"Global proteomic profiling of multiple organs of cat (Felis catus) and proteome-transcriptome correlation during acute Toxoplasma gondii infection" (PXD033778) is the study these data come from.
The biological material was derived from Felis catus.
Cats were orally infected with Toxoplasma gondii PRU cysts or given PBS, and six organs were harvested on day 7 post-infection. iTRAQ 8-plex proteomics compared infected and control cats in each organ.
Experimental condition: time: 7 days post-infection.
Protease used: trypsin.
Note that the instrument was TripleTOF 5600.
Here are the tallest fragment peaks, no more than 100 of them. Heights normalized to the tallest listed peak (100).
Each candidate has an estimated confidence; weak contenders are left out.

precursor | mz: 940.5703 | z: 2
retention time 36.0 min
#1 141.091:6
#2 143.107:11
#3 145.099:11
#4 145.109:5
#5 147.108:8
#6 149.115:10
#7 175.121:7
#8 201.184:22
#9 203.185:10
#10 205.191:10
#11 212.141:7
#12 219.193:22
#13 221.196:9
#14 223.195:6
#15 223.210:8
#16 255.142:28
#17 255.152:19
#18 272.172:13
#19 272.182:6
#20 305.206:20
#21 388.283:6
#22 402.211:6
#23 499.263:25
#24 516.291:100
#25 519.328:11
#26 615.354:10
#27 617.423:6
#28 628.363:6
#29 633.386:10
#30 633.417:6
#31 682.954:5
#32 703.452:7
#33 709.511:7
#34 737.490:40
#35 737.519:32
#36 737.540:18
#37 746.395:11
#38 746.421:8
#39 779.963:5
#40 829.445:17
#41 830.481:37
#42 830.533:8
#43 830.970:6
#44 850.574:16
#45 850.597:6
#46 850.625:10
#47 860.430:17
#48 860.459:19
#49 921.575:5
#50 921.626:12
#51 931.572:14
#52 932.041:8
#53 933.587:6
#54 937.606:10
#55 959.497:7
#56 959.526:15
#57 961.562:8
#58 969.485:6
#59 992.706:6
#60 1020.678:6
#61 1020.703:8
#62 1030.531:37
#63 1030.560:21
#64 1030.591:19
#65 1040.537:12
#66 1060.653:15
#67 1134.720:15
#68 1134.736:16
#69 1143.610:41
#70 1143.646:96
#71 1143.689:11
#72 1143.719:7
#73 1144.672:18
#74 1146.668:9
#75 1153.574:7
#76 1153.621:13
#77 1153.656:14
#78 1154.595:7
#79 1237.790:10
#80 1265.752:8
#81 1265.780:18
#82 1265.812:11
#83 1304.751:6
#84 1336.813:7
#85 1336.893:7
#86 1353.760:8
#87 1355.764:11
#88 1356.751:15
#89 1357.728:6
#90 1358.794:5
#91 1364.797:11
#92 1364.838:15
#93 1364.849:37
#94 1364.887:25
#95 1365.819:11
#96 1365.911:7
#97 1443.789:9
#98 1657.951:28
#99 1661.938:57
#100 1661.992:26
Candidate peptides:
1. [iTRAQ8plex]-K[iTRAQ8plex]LAVNMVPFPR [99%]
Monoisotopic mass: 1879.1327 Da
Precursor error: -3.5 ppm
Explained intensity: 35%
Backbone bonds with an ion: 9 of 10
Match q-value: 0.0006
Observed mass: 1879.126 Da
Order taken from the database: P8-F9
Annotated peaks: y1 = 175.121, y2-NH3 = 255.142, y2 = 272.172, y3-NH3 = 402.211, y4-NH3 = 499.263, y4 = 516.291, y5 = 615.354, b6++ = 633.386, a1 = 709.511, b1 = 737.519, y6 = 746.395, b2 = 850.597, y7 = 860.430, b3 = 921.626, precursor-H2O++ = 931.572, y8 = 959.526, a4 = 992.706, b4 = 1020.703, y9 = 1030.560, b5 = 1134.736, y10 = 1143.646, a6 = 1237.790, b6 = 1265.780, b7 = 1364.849